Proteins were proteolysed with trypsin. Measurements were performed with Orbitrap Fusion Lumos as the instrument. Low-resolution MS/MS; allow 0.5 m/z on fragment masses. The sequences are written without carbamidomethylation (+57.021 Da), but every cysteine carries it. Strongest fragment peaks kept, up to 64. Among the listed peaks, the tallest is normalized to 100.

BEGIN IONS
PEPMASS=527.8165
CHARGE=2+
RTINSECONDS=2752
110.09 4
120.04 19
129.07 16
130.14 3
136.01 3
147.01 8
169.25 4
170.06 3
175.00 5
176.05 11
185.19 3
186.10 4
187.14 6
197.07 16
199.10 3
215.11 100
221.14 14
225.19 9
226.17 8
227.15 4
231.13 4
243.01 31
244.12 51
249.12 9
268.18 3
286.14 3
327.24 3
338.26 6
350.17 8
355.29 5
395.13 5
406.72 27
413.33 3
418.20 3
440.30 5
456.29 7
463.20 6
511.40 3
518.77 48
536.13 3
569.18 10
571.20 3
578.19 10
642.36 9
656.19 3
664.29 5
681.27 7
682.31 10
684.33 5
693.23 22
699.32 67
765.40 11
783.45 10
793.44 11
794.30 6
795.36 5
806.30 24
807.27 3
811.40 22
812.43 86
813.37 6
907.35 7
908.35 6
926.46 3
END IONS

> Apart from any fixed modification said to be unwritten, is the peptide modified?
No modification to report.

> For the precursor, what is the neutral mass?
Computed: 1053.618 Da. Method: (m/z − 1.00728) × 2.

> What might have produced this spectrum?
EILGLREPK
Confidence: firm

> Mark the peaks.
a2 at 215.11 | y7 at 812.43 | y6 at 699.32 | y2 at 244.12 | prec-H2O++ at 518.77 | b2 at 243.01 | y7++ or b7++ at 406.72 | b7 at 811.40 | y1-H2O at 129.07 | b7-H2O at 793.44 | b6 or y6-NH3 at 682.31 | a7 at 783.45 | b2-H2O at 225.19 | y5 at 642.36 | y1 at 147.01 | y6++ at 350.17 | y6-H2O at 681.27 | b3-H2O at 338.26 | y7 isotope at 813.37 | y8++ at 463.20 | b4-H2O at 395.13 | b6-H2O at 664.29

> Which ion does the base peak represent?
The m/z 215.11 peak is a2, meaning the first 2 residues (EI), charge 1+, minus CO.

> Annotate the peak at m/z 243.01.
That peak, m/z 243.01, is b2: the first 2 residues (EI), charge 1+.

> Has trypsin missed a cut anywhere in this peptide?
Cleavage was missed after R6, for a total of 1.